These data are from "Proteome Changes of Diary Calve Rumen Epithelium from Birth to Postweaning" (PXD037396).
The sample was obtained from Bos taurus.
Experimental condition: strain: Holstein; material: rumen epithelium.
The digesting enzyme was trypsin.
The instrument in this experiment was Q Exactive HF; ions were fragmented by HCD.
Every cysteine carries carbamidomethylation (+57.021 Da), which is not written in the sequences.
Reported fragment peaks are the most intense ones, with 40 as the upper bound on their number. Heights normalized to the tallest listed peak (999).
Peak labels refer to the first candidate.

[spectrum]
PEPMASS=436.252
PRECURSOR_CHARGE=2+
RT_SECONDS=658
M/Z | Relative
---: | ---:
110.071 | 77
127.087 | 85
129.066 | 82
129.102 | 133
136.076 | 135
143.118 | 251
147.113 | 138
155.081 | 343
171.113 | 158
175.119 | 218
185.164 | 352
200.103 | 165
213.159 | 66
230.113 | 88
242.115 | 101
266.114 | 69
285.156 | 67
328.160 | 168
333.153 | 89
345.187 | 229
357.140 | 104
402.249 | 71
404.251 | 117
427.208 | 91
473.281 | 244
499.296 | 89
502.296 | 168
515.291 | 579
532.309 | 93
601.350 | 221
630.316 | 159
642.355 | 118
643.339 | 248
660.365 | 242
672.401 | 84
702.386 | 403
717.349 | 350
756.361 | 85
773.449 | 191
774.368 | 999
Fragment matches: 147.11 is y(1)+ +K, 502.30 is y(6)+, 672.40 is y(8)+ +AV, 129.07 is b(2)+ +GA, 200.10 is b(3)+ +A, 129.10 is y(1)-H2O+
Leading candidate: GAAAVAAAAAK
Assignment confidence: high, 90%
Mods: none
Chemical formula: C37H66N12O12
Monoisotopic mass: 870.4923 Da
Bonds covered: 4 of 10
Source protein: Large ribosomal subunit protein eL14 (RPL14, G8JKV5)
Protein positions: 148-158
Taxon: Bos taurus
Residues whose order the peaks leave open: G1-A2, A4-V5
Another precursor seems to contribute: VLQQSGLK [z=2] - 213.16 is b(2)+, 404.25 is y(4)+, 532.31 is y(5)+, 660.37 is y(6)+, 773.45 is y(7)+